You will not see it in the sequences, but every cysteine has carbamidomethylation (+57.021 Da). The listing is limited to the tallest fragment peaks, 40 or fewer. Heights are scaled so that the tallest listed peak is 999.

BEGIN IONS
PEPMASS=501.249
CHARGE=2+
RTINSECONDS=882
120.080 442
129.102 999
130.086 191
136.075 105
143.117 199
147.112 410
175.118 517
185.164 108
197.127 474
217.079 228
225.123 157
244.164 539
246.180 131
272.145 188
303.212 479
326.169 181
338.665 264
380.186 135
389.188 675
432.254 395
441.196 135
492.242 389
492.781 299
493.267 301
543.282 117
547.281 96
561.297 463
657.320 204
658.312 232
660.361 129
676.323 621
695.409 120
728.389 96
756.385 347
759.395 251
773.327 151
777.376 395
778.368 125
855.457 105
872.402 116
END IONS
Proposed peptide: [Gln->pyro-Glu]-QLTDEEKR
Match probability: 0.99
Share of listed intensity explained: 53%; Cleavages seen: 6 of 7; Neutral mass: 1000.483 Da; Stretches of unproven order: Q1-L2
What each peak is:
  389.188 y6^2
  676.323 y5
  175.118 y1
  303.212 y2
  197.127 a2
  561.297 y4
  777.376 y6
  432.254 y3
  492.242 prec-18^2
  338.665 y5^2
  658.312 y5-18
  217.079 internal-TD
  272.145 y4-18^2
  326.169 b3
  225.123 b2
  380.186 y6-18^2
  441.196 b4
  543.282 y4-18

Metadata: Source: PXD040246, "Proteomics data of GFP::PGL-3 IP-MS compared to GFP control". Species sampled: Caenorhabditis elegans. Sample conditions: material: embryos; treatment: heat stress (26 °C); extract: GFP-Trap immunoprecipitation. The protease here was trypsin. Spectra were acquired by HCD fragmentation; the instrument was Orbitrap Exploris 480.